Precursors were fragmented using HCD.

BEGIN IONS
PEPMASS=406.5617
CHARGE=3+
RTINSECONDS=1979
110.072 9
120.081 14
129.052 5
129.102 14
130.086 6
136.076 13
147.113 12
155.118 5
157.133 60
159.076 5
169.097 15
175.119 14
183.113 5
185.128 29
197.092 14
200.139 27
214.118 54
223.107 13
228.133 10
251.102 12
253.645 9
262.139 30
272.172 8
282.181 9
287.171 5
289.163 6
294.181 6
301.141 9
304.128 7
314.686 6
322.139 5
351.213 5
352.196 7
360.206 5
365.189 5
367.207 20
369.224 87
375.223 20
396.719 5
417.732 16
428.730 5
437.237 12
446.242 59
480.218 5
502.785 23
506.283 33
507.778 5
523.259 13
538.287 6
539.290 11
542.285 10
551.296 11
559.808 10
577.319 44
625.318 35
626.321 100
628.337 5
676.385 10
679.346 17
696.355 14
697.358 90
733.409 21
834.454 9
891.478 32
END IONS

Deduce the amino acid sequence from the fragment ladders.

The precursor sits at m/z 406.5617 with charge 3+, so the neutral mass is 1216.663 Da.

y series | from C-terminus | start H2O + H+ (19.018):
y1 175.119: +156.101 = R
y2 272.172: +97.053 = P
y3 369.224: +97.052 = P
y4 506.283: +137.059 = H
y5 577.319: +71.036 = A
y6 676.385: +99.066 = V
y7 733.409: +57.024 = G
y8 834.454: +101.045 = T
y9 891.478: +57.024 = G
Going from the last y ion to the whole peptide (MH+): 326.19 = residues left unassigned

Partial sequence: <gap 326.19>GTGVAHPPR.

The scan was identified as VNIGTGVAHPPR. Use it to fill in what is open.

The gap of 326.19 is VNI, calculated 326.195.
The peptide's calculated mass is 1216.668 Da.

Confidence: confident, 99%
Annotation: 175.119 [y1+]; 272.172 [y2+]; 369.224 [y3+]; 506.283 [y4+]; 253.645 [y4++]; 577.319 [y5+]; 289.163 [y5++]; 676.385 [y6+]; 733.409 [y7+]; 367.207 [y7++]; 834.454 [y8+]; 417.732 [y8++]; 891.478 [y9+]; 446.242 [y9++]; 502.785 [y10++]; 559.808 [y11++]; 214.118 [b2+]; 351.213 [y3-H2O+]; 352.196 [y3-NH3+]; 437.237 [y9-H2O++]; 551.296 [y11-NH3++]; 197.092 [b2-NH3+]; 159.076 [GT internal]; 200.139 [NI-CO internal]; 228.133 [NI internal]; 110.072 [H immonium]